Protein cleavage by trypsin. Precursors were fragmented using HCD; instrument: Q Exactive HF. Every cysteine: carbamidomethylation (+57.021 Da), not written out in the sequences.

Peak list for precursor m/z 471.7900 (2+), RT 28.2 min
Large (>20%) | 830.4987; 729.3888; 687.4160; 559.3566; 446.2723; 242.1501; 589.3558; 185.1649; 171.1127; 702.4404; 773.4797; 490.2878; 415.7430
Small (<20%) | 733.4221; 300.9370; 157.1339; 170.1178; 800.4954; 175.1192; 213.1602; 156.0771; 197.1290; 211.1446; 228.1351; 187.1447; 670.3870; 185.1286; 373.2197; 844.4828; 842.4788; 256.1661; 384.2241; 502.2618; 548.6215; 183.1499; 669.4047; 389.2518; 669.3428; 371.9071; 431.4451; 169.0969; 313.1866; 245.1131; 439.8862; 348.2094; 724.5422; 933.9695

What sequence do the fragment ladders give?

Precursor m/z = 471.7900, charge = 2+, neutral mass = 941.565 Da.

Stepping through the y ions from the C-terminus, beginning from water plus a proton (19.018):
y1 175.1192: +156.1014 = R
y ion 389.2518: +214.1326 = a gap that fits L/I + T (order open)
y ion 446.2723: +57.0205 = G
y ion 559.3566: +113.0843 = L/I
y ion 687.4160: +128.0594 = Q
y ion 800.4954: +113.0794 = L/I
Delta (MH+ - last y): 142.08 = a mass that would fit A + A

We read the b series from the N-terminus, starting from a proton (1.007):
b ion 256.1661: +255.1588 = a gap that fits R + V (order open)
b ion 384.2241: +128.0580 = Q

Putting the steps together: {142.08}LQLG{214.1326}R. This is not a full sequence. L stands for leucine or isoleucine, which have the same mass.

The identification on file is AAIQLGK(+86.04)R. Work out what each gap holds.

The gap of 142.08 is AA, calculated 142.074.
The gap of 214.1326 is K(+86.04), calculated 214.132.
Whole peptide: calculated 941.566 Da, measured 941.565.

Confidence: fairly confident
Annotation: y1 (175.1192), y2 (389.2518), y3 (446.2723), y4 (559.3566), y5 (687.4160), y6 (800.4954), b3 (256.1661), b4 (384.2241), y5-NH3 (670.3870), internal-AIQ (313.1866)